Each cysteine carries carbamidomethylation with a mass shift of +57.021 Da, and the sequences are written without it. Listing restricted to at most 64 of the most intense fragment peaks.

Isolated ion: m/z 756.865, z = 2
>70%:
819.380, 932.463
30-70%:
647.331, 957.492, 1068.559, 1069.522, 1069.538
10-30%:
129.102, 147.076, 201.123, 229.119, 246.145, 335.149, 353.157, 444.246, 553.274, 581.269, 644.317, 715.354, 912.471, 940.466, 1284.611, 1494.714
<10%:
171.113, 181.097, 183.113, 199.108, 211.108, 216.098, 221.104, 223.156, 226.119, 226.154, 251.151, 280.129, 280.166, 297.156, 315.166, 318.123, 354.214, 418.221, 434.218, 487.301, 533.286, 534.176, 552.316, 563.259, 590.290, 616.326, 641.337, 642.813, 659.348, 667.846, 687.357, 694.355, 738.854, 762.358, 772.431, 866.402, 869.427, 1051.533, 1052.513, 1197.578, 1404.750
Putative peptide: EVSQHLGDNVVRC (secure)
Mods: only the fixed ones; Formula: C61H101N21O22S; Calculated mass: 1511.7151 Da; Matched intensity: 52%; Bonds covered: 11 of 12; Neutral mass: 1511.715 Da
Peak labels:
171.113 int. LG
201.123 a(2)
211.108 b(2)-H2O
216.098 int. SQ
223.156 int. HL-CO
229.119 b(2)
251.151 int. HL
297.156 int. VSQ-H2O
315.166 int. VSQ
318.123 y(2)-NH3
335.149 y(2)
353.157 int. SQH
434.218 y(3)
533.286 y(4)
553.274 a(5)
563.259 b(5)-H2O
581.269 b(5)
590.290 y(10)-H2O^2
642.813 y(11)^2
647.331 y(5)
667.846 b(12)^2
694.355 b(6)
762.358 y(6)
819.380 y(7)
866.402 b(8)
932.463 y(8)
1069.522 y(9)
1197.578 y(10)
1284.611 y(11)

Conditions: The specimen is from Caenorhabditis elegans. Sample details: strain: syp-4::ha(ie29); gfp::cosa-1(meIs8); genotype: HA-tagged SYP-4, GFP-tagged COSA-1; material: meiotic nuclei from germline; time: young adult (48 hours after L1); medium: peptone-enriched nematode growth medium with E. coli OP50; treatment: bait: anti-HA antibody (SYP-4::HA); extract: anti-HA immunoprecipitation, in-gel digestion. Protease used: chymotrypsin.